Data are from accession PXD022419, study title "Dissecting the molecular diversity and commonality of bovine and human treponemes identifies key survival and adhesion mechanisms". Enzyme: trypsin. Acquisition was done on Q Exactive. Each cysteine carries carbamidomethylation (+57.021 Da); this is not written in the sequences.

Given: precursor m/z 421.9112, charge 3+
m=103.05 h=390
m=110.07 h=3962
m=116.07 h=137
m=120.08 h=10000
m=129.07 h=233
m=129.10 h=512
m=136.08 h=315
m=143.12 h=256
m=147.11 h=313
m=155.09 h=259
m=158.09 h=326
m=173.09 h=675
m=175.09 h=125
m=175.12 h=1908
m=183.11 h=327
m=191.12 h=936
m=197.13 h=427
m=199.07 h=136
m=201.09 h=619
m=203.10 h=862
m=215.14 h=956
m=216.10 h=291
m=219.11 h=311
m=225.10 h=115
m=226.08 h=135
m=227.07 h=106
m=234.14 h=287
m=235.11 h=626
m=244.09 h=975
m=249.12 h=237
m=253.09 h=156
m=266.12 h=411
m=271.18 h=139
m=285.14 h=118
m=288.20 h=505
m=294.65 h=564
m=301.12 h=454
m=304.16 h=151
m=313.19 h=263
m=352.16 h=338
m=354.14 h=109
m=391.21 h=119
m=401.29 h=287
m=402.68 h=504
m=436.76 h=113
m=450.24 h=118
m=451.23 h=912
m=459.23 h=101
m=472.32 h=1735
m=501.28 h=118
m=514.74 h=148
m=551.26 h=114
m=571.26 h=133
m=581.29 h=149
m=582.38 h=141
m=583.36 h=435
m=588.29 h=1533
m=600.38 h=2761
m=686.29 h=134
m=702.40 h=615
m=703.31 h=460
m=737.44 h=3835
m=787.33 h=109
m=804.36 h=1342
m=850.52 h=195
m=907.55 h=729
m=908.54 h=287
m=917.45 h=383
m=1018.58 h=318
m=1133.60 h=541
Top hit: INEGLHQALLR
Assignment confidence: 0.99
Not ruled out: nothing close
Modified residues: none
Chemical formula: C55H94N18O16
Theoretical neutral mass: 1262.7095 Da
Precursor error: +1.8 ppm
Matched intensity: 38%
Bonds covered: 8 of 10
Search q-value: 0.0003
Precursor neutral mass: 1262.712 Da
Identified fragments: 110.07 = imm H | 158.09 = y1-NH3 | 175.12 = y1 | 271.18 = y2-NH3 | 288.20 = y2 | 301.12 = int NEG | 313.19 = int QAL | 401.29 = y3 | 450.24 = int LHQA | 472.32 = y4 | 583.36 = y5-NH3 | 600.38 = y5 | 737.44 = y6 | 850.52 = y7 | 907.55 = y8 | 1018.58 = y9-H2O | 1133.60 = y10-NH3
Likely co-fragmented peptide: FAEITDHFER, 3+, precursor 422.20. Ions: 219.11 = b2 | 304.16 = y2 | 451.23 = y3 | 588.29 = y4 | 703.31 = y5 | 804.36 = y6 | 917.45 = y7